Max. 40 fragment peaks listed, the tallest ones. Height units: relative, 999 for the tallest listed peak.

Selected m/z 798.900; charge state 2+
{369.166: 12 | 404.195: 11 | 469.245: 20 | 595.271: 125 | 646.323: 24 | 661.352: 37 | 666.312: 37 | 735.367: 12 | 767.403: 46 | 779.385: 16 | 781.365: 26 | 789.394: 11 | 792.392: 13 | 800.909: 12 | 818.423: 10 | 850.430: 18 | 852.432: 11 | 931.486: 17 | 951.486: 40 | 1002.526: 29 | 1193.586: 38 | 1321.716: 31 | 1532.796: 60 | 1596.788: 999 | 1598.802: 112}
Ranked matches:
1) M(+15.99)QKEITALAPSTM(+31.99)K - highly likely, 85%
Theoretical neutral mass: 1595.7899 Da
Intensity explained: 81%
Bond coverage: 7 of 13
Ion assignments:
{369.166: 12 (n/a) | 404.195: 11 (b3) | 469.245: 20 (n/a) | 595.271: 125 (y5) | 646.323: 24 (b5) | 661.352: 37 (y12^2) | 666.312: 37 (y6) | 735.367: 12 (n/a) | 767.403: 46 (n/a) | 779.385: 16 (y7) | 781.365: 26 (n/a) | 789.394: 11 (n/a) | 792.392: 13 (n/a) | 800.909: 12 (n/a) | 818.423: 10 (n/a) | 850.430: 18 (y8) | 852.432: 11 (n/a) | 931.486: 17 (b8) | 951.486: 40 (y9) | 1002.526: 29 (b9) | 1193.586: 38 (y11) | 1321.716: 31 (y12) | 1532.796: 60 (n/a) | 1596.788: 999 (precursor) | 1598.802: 112 (n/a)}

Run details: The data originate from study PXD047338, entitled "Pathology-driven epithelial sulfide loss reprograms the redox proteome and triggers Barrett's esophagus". The biological source of the sample is Homo sapiens. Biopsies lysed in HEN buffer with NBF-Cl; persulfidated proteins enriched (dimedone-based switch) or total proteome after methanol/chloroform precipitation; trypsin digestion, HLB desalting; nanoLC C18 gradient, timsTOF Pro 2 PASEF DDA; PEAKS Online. The sample: material: esophageal biopsy. Digestion was done with trypsin. The mass spectrometer was timsTOF Pro 2.